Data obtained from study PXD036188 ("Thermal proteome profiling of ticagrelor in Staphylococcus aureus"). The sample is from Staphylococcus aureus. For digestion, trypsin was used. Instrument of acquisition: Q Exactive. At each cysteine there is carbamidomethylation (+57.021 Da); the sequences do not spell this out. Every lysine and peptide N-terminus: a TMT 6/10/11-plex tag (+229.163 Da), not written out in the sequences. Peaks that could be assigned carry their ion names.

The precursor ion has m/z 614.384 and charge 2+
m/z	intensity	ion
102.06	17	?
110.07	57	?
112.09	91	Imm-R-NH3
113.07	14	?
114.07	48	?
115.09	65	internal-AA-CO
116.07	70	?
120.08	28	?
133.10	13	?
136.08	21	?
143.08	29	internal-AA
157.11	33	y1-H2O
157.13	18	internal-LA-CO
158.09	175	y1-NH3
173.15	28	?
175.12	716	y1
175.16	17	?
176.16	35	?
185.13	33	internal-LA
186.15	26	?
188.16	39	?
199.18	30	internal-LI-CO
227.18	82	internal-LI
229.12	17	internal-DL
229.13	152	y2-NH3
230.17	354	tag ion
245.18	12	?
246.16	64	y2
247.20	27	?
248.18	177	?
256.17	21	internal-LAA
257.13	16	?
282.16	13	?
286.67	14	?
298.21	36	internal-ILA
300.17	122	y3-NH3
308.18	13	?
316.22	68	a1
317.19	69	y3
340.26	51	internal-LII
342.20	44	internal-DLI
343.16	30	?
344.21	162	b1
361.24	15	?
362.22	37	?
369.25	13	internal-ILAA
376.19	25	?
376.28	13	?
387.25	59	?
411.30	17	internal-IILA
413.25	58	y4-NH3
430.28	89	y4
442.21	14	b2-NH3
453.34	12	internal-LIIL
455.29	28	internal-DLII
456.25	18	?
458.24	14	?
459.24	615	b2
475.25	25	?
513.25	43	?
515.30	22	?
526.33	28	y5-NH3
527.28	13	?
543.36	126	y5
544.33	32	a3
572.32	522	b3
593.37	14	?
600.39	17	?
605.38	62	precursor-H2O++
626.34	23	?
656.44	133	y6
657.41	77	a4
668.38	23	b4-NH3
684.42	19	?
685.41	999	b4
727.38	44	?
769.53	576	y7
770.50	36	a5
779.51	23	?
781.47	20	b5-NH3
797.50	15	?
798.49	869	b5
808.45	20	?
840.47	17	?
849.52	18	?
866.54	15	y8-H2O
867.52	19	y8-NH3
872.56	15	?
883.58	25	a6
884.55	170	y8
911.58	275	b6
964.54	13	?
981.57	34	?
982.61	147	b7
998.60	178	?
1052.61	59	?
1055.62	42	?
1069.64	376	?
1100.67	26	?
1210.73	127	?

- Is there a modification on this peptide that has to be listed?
  No, none.

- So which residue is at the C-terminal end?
  R, arginine.

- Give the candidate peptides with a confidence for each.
  NDLIILAAR
Chance of being right: 99%

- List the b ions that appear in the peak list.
  b1, b2, b3, b4, b5, b6 and b7.

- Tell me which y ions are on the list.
  y1, y2, y3, y4, y5, y6, y7 and y8.